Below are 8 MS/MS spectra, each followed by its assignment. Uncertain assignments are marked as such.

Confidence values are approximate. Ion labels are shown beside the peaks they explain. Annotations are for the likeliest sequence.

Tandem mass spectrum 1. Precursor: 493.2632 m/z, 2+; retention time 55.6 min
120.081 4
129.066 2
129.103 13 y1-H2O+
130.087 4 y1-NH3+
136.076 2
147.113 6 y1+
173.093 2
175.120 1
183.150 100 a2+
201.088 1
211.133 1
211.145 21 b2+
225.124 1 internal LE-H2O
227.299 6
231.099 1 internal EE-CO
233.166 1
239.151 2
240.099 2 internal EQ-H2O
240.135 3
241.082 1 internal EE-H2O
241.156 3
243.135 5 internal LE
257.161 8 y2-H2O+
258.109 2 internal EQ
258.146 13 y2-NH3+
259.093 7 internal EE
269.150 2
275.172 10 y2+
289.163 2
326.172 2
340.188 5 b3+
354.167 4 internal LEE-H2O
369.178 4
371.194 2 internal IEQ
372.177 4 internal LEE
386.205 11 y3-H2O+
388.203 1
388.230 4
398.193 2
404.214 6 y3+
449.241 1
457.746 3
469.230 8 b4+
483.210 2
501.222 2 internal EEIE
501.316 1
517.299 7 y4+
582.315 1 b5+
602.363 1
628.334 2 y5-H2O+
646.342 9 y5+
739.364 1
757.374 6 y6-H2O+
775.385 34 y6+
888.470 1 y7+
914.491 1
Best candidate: [Delta:H(2)C(2)]-ALEEIEQK
Estimated confidence: fairly high
Residues the ladder does not order: none

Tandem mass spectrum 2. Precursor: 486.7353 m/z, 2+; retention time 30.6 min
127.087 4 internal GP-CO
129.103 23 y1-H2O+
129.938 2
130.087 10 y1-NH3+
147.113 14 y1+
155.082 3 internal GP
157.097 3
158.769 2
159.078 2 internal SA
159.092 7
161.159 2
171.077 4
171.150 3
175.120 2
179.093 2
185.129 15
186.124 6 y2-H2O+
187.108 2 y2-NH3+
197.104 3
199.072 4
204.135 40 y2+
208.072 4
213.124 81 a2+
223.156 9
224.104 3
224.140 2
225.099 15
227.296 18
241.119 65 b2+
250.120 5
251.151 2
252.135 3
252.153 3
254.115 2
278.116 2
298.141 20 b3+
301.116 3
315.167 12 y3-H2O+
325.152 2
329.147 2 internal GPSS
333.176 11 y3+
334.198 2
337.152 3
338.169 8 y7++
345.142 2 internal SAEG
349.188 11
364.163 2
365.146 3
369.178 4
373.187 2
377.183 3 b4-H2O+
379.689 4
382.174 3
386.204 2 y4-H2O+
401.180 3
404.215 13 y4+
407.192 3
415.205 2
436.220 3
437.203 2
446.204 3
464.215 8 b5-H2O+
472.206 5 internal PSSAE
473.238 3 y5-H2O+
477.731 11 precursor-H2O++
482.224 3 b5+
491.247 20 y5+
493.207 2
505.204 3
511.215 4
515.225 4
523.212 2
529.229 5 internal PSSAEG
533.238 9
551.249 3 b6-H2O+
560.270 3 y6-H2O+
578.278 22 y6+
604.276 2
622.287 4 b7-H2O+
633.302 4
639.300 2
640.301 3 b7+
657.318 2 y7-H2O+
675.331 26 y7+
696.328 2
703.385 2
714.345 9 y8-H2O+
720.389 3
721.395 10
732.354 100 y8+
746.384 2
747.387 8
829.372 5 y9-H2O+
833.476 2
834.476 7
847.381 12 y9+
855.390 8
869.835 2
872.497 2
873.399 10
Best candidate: [Delta:H(2)C(2)]-VDGPSSAEGK
Estimated confidence: fairly high
Residues the ladder does not order: none

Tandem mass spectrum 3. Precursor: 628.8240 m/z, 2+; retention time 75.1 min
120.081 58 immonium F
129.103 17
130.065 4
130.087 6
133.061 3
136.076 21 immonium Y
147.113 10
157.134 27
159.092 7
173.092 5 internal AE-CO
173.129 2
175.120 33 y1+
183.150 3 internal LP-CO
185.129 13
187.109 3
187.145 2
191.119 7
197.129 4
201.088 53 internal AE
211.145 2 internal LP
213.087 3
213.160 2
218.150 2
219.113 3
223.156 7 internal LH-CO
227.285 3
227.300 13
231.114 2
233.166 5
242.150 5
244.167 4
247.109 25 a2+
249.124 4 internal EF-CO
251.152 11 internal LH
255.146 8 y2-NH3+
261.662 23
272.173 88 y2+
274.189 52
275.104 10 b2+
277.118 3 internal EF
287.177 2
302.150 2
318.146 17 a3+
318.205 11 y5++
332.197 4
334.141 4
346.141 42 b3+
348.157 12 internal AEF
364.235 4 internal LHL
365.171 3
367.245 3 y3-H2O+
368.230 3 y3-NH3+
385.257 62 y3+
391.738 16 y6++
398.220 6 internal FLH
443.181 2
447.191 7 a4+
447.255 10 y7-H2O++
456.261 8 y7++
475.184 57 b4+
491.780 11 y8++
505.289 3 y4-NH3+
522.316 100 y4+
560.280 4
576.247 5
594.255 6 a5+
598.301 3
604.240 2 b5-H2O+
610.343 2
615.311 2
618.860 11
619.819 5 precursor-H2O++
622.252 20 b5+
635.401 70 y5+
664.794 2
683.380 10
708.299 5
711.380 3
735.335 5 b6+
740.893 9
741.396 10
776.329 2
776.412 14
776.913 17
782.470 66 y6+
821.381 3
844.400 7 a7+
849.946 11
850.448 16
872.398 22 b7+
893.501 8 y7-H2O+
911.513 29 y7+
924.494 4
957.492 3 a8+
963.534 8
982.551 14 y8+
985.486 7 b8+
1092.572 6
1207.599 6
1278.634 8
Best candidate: [Glu->pyro-Glu]-EYAEFLHLPR
Estimated confidence: medium

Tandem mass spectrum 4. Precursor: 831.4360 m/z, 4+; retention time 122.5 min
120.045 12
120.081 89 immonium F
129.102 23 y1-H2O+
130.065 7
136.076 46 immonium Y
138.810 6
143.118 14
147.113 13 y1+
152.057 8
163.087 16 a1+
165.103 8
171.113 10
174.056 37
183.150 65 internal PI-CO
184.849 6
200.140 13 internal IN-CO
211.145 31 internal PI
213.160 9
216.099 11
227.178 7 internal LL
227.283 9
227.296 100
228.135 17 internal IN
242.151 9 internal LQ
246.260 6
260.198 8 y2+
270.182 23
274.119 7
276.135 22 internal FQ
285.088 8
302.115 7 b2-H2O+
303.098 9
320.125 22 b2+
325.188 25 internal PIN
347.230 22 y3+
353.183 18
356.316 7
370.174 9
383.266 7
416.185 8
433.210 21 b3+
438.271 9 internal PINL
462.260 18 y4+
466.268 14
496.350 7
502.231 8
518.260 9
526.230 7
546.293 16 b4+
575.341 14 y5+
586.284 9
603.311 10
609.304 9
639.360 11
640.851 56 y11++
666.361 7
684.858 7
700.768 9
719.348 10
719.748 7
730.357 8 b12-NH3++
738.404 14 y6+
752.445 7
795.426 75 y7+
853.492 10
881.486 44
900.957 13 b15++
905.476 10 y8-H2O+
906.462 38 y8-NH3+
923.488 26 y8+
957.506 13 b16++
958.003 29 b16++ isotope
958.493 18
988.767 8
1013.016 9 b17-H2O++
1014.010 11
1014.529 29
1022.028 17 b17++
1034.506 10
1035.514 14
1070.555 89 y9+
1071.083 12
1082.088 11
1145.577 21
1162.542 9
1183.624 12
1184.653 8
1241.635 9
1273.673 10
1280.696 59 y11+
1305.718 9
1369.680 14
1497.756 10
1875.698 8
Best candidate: W[Trp->Kynurenin]ELLQQM[Oxidation]NVGTRPINLEPIFQGYIDSLK
Estimated confidence: fairly high
Protein match: Keratin, type II cytoskeletal 2 epidermal (KRT2, P35908)
Residues the ladder does not order: W1-E2, Q5-N15, P18-I19

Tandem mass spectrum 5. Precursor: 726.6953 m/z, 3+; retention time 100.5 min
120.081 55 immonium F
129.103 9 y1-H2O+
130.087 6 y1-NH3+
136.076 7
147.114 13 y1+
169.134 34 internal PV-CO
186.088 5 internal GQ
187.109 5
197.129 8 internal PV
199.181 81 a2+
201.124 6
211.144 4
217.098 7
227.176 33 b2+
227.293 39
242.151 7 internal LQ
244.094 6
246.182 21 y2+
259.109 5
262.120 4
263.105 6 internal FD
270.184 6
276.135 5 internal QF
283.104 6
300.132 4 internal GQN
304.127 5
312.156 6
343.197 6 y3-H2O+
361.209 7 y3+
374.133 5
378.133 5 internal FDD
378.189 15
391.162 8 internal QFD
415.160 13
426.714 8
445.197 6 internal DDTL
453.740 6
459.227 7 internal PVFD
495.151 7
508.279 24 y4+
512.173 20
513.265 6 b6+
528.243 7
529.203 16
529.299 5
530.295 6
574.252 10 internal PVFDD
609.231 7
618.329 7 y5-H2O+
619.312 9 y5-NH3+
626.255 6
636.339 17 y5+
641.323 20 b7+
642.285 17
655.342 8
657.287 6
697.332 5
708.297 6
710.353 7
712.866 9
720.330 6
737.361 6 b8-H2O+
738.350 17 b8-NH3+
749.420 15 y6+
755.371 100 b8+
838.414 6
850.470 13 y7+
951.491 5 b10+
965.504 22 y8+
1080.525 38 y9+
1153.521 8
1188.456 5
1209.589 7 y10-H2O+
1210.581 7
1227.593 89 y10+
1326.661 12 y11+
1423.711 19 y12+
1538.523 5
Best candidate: IIN[Deamidated]GGGQNPVFDDTLQFDVK
Estimated confidence: fairly high
Residues the ladder does not order: N3-G6

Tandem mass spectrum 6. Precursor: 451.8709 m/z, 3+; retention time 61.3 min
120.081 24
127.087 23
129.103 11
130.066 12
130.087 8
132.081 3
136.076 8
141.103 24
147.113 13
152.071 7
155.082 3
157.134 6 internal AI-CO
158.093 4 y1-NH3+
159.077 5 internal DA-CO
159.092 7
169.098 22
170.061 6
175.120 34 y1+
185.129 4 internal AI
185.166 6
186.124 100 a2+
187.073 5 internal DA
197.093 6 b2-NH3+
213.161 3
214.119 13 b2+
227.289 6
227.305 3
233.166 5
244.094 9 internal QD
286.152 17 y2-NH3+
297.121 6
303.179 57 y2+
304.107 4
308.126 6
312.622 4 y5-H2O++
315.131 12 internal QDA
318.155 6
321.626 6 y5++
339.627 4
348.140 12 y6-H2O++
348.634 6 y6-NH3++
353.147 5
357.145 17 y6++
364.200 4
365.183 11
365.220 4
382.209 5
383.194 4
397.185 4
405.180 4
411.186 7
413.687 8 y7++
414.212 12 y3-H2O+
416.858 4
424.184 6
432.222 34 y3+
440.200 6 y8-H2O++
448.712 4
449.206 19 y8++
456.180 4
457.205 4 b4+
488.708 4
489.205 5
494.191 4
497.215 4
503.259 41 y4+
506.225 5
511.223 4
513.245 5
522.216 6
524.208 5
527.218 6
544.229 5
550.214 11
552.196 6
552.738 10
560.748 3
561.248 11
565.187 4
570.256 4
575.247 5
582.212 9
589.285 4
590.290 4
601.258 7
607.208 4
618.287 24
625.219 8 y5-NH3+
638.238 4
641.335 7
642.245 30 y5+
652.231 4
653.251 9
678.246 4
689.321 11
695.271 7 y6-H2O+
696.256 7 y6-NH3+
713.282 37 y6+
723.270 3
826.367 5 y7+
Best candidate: NVQDAIADAEQR + an aluminium ion in place of three protons (+23.958 Da) (site open)
Estimated confidence: fairly high
Protein match: Keratin, type II cytoskeletal 2 epidermal (KRT2, P35908)

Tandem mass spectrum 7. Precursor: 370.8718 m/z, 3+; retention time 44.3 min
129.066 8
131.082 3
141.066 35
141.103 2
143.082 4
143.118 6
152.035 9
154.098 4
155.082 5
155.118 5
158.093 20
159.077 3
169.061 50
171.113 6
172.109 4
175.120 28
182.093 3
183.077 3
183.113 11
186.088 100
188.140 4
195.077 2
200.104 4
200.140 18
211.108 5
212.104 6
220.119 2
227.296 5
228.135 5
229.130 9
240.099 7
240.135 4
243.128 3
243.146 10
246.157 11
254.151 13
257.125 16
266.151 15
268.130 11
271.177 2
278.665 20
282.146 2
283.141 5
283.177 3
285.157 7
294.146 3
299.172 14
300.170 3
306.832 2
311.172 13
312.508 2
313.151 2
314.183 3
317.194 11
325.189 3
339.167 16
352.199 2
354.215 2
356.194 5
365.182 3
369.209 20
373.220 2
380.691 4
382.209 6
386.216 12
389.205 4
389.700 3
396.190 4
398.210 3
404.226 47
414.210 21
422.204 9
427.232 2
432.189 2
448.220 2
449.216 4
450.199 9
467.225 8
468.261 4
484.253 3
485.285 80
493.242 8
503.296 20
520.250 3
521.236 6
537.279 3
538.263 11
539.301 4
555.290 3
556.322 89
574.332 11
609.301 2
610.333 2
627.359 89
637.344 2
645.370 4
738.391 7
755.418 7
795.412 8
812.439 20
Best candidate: not identified

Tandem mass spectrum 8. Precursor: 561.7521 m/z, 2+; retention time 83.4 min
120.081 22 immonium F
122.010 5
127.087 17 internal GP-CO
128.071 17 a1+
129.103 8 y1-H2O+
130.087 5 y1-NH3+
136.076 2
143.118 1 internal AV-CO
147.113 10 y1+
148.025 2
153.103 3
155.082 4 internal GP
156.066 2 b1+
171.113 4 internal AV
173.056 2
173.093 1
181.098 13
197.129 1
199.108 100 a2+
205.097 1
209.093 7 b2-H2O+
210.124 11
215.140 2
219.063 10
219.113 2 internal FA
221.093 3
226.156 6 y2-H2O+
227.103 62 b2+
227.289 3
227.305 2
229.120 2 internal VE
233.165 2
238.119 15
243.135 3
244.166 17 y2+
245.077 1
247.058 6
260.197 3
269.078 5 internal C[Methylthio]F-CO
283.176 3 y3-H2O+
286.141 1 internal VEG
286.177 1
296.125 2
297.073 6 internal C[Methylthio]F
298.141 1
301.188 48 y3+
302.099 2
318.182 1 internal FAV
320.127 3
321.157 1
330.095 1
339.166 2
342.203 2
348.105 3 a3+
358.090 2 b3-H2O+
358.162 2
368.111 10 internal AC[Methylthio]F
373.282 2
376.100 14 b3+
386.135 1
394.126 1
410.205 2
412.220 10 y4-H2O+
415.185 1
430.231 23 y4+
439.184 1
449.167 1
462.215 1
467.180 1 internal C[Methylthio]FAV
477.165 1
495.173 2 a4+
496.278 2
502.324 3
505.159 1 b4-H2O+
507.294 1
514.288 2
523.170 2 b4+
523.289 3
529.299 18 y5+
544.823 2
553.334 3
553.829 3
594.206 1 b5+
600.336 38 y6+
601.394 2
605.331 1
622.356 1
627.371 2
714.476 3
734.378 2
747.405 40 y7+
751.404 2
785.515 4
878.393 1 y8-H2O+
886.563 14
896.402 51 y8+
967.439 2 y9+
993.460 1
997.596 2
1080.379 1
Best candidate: [Delta:H(2)C(2)]-EAC[Methylthio]FAVEGPK
Estimated confidence: fairly high
Protein match: Albumin (ALB, P02769)
Residues the ladder does not order: none

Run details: Taxon: Arabidopsis thaliana. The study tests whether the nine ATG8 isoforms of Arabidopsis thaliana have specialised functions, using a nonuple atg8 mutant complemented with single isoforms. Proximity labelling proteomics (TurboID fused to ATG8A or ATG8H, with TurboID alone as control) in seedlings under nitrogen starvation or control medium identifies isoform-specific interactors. Conditions of this sample: strain: Col-0; material: seedlings, 7-day-old; extract: streptavidin pull-down of biotinylated proteins, on-bead trypsin digest. Protein digestion was performed with trypsin. Instrument and fragmentation method: Orbitrap Exploris 480, HCD.